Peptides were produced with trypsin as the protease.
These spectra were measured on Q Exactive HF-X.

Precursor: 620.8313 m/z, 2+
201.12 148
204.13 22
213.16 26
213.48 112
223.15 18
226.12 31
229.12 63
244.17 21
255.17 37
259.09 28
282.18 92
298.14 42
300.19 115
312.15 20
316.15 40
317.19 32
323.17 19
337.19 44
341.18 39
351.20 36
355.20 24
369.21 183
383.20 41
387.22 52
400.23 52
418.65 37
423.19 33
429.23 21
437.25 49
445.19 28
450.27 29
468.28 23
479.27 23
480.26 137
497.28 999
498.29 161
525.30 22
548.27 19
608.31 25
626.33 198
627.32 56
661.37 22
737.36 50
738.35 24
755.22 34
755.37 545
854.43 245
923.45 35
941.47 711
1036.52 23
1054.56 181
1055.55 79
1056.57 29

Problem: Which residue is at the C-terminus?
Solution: Arginine (R)

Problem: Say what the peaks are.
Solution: 213.16 internal-VI; 226.12 internal-PQ; 229.12 internal-VE; 259.09 internal-EE; 282.18 b3-H2O; 298.14 internal-SVE-H2O; 300.19 b3; 316.15 internal-SVE; 323.17 internal-PPQ; 369.21 b4-H2O; 383.20 y3-NH3; 387.22 b4; 400.23 y3; 445.19 internal-SVEE; 468.28 b5-H2O; 479.27 y4-H2O; 480.26 y4-NH3; 497.28 y4; 608.31 y5-H2O; 626.33 y5; 737.36 y6-H2O; 738.35 y6-NH3; 755.37 y6; 854.43 y7; 923.45 y8-H2O; 941.47 y8; 1054.56 y9

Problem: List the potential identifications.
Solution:
1) SVISVEEPPQR | 0.99

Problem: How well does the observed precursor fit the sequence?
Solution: The mass error is +1.7 ppm, as the calculated m/z is 620.8302.

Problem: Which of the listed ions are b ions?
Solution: b3 and b4.